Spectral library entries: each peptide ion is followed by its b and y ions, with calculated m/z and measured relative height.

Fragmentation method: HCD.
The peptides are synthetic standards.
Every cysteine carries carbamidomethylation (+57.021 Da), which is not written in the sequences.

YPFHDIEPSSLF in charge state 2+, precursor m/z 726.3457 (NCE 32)
166.086 | 54 <y1>
261.123 | 4 <b2>
279.170 | 21 <y2>
451.706 | 10 <b7^2>
500.232 | 16 <b8^2>
543.748 | 4 <b9^2>
545.251 | 8 <b4>
550.287 | 12 <y5>
587.264 | 8 <b10^2>
660.278 | 16 <b5>
773.362 | 24 <b6>
902.404 | 100 <b7>
1086.489 | 6 <b9>
1173.521 | 34 <b10>
1286.605 | 7 <b11>

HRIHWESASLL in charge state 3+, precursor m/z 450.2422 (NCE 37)
132.102 | 93 <y1>
245.186 | 7 <y2>
272.659 | 11 <b4^2>
294.167 | 24 <b2>
365.698 | 41 <b5^2>
407.251 | 8 <b3>
430.220 | 100 <b6^2>
473.736 | 82 <b7^2>
509.254 | 27 <b8^2>
544.310 | 96 <b4>
552.770 | 13 <b9^2>
730.390 | 18 <b5>
859.432 | 10 <b6>
946.464 | 3 <b7>
1017.501 | 3 <b8>
1104.533 | 2 <b9>

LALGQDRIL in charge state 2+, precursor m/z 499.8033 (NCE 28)
132.102 | 6 <y1>
185.128 | 57 <b2>
245.186 | 4 <y2>
298.213 | 6 <b3>
322.690 | 4 <y5^2>
377.714 | 2 <b7^2>
401.287 | 4 <y3>
407.743 | 31 <y7^2>
443.261 | 8 <y8^2>
516.314 | 13 <y4>
644.373 | 17 <y5>
701.394 | 100 <y6>
754.421 | 6 <b7>
814.478 | 80 <y7>
867.505 | 3 <b8>
885.515 | 29 <y8>

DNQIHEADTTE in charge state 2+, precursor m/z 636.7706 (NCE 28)
148.060 | 89 <y1>
230.077 | 13 <b2>
249.108 | 100 <y2>
350.156 | 8 <y3>
358.136 | 19 <b3>
404.683 | 2 <b7^2>
462.196 | 7 <b8^2>
465.183 | 2 <y4>
471.220 | 8 <b4>
512.720 | 18 <b9^2>
536.220 | 8 <y5>
563.244 | 5 <b10^2>
608.279 | 16 <b5>
665.262 | 1 <y6>
737.321 | 20 <b6>
802.321 | 11 <y7>
808.358 | 28 <b7>
915.405 | 9 <y8>
923.385 | 45 <b8>
1024.433 | 48 <b9>
1043.464 | 4 <y9>
1125.481 | 15 <b10>

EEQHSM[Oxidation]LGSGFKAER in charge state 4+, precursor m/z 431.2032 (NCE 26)
175.119 | 7 <y1>
188.103 | 2 <y3^2>
252.150 | 4 <y4^2>
304.162 | 4 <y2>
325.685 | 5 <y5^2>
354.195 | 14 <y6^2>
375.199 | 27 <y3>
397.711 | 39 <y7^2>
400.201 | 4 <y11^3>
426.222 | 100 <y8^2>
445.887 | 33 <y12^3>
482.764 | 52 <y9^2>
488.574 | 6 <y13^3>
503.294 | 14 <y4>
531.588 | 3 <y14^3>
556.282 | 4 <y10^2>
599.798 | 14 <y11^2>
650.362 | 3 <y5>
668.327 | 2 <y12^2>
707.383 | 5 <y6>
794.416 | 3 <y7>
851.437 | 3 <y8>

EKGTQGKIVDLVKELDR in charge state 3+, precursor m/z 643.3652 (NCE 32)
175.119 | 54 <y1>
258.145 | 5 <b2>
290.146 | 5 <y2>
315.166 | 11 <b3>
330.687 | 30 <y5^2>
380.222 | 11 <y6^2>
403.230 | 22 <y3>
416.214 | 3 <b4>
421.740 | 3 <b8^2>
436.764 | 35 <y7^2>
494.277 | 14 <y8^2>
528.788 | 11 <b10^2>
532.273 | 59 <y4>
543.811 | 11 <y9^2>
585.330 | 19 <b11^2>
600.353 | 46 <y10^2>
634.864 | 5 <b12^2>
660.367 | 100 <y5>
664.401 | 8 <y11^2>
692.912 | 35 <y12^2>
729.389 | 8 <b7>
756.941 | 14 <y13^2>
759.436 | 41 <y6>
763.433 | 3 <b14^2>
807.465 | 11 <y14^2>
835.975 | 86 <y15^2>
842.473 | 5 <b8>
872.520 | 19 <y7>
877.488 | 5 <b16^2>
941.541 | 3 <b9>
987.547 | 27 <y8>
1056.568 | 5 <b10>
1086.615 | 19 <y9>
1169.652 | 5 <b11>
1199.699 | 11 <y10>
1268.721 | 3 <b12>

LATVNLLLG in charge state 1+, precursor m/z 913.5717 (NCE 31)
185.128 | 11 <b2>
189.123 | 6 <y2>
286.176 | 31 <b3>
385.245 | 15 <b4>
499.287 | 41 <b5>
612.372 | 100 <b6>
725.456 | 43 <b7>
838.540 | 9 <b8>

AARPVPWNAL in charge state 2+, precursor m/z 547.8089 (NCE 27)
132.102 | 47 <y1>
203.139 | 68 <y2>
296.682 | 9 <b6^2>
299.183 | 14 <b3>
317.182 | 6 <y3>
389.722 | 12 <b7^2>
446.743 | 60 <b8^2>
482.262 | 68 <b9^2>
495.304 | 100 <b5>
592.357 | 6 <b6>
600.314 | 16 <y5>
778.436 | 38 <b7>
892.479 | 86 <b8>
963.516 | 27 <b9>

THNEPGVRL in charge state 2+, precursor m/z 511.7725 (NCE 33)
239.114 | 67 <b2>
271.176 | 3 <y5^2>
288.203 | 2 <y2>
353.157 | 12 <b3>
444.293 | 3 <y4>
446.225 | 3 <b8^2>
461.249 | 35 <y8^2>
482.199 | 10 <b4>
541.346 | 61 <y5>
636.274 | 1 <b6>
670.388 | 20 <y6>
784.431 | 100 <y7>